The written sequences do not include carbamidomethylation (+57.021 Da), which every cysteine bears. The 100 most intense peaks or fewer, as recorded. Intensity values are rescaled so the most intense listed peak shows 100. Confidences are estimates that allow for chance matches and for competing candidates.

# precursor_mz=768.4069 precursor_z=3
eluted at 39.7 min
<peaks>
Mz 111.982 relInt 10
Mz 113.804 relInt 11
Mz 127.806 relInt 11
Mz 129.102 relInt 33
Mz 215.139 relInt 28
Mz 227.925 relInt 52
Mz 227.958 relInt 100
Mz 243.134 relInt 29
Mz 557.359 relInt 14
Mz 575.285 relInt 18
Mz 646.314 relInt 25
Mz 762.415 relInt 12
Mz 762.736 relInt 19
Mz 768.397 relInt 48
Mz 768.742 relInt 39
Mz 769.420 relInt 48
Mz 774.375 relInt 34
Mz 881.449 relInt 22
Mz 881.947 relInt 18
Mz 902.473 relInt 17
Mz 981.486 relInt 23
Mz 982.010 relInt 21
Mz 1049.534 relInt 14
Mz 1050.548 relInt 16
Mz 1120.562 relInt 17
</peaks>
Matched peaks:
575.285 y5
646.314 y6
774.375 y7
902.473 y8
1049.534 y9
1120.562 y10
881.449 y15^2
243.134 b2
215.139 a2
762.415 p-H2O^3
762.736 p-NH3^3
881.947 y15^2 isotope
Top candidate: ELVSLKQEQQAFKQAAEAER (confidence 0.90)
Molecular formula: C99H163N29O34
Monoisotopic mass: 2302.1917 Da
Error: +3.1 ppm
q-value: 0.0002

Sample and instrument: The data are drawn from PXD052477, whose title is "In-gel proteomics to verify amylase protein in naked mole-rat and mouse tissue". Species in the dataset: Mus musculus and Heterocephalus glaber. Sample conditions: extract: in-gel tryptic digest. Digest: trypsin. The instrument in this experiment was Orbitrap Exploris 480; ions were fragmented by HCD.